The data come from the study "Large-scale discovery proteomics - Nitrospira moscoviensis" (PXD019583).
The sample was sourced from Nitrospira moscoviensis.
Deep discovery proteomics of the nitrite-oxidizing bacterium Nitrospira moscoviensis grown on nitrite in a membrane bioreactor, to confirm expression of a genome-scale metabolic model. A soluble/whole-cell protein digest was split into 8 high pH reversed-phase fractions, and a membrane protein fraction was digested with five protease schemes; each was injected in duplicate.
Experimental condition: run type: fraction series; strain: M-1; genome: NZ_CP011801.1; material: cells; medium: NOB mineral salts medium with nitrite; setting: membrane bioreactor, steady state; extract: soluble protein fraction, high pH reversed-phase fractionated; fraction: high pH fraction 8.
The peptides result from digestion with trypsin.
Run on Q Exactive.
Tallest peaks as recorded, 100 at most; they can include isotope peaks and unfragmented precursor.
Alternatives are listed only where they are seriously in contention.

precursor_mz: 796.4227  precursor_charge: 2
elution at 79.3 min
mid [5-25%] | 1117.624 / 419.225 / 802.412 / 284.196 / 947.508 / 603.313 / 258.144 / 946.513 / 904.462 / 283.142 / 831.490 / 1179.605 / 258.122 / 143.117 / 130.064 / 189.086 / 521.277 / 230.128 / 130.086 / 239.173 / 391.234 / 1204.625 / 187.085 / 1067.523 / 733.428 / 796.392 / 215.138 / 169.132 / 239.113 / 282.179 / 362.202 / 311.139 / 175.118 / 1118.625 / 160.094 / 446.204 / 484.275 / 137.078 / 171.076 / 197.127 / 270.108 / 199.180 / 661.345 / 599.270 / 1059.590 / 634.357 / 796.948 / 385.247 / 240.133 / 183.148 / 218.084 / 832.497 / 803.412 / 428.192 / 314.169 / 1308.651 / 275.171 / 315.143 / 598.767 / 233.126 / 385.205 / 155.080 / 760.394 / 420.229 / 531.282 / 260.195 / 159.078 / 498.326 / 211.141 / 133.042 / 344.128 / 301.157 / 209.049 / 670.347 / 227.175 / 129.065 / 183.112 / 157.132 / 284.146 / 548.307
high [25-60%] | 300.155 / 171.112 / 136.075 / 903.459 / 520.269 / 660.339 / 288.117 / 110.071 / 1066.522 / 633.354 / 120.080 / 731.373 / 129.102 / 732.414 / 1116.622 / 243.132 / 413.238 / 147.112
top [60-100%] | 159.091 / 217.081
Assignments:
129.102 y1-H2O
130.086 y1-NH3
136.075 imm Y
137.078 imm Y isotope
143.117 a2
147.112 y1
171.112 b2
260.195 y2
270.108 GPD internal
284.196 b3
300.155 GLE internal
301.157 GLE internal isotope
344.128 PDM internal
391.234 y3
413.238 b4
603.313 y5
660.339 y6
661.345 y6 isotope
731.373 y7
802.412 y8
803.412 y8 isotope
903.459 y9
904.462 y9 isotope
1066.522 y10
1067.523 y10 isotope
1179.605 y11
1308.651 y12
Rank 1: IGLELYTAAGPDMIK
Conf.: 0.99
Formula: C72H118N16O22S | Intensity explained: 35% | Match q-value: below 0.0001 | Species: Nitrospira moscoviensis | Neutral mass: 1590.831 Da | Order taken from the database: I1-G2, P11-D12
Likely co-fragmented peptide: TDAWGLDVVITGSQK (2+), giving b2 217.081, y2 275.171, b3 288.117, y3 362.202, y4 419.225, y5 520.269, y6 633.354, y8 831.490, y9 946.513, y11 1116.622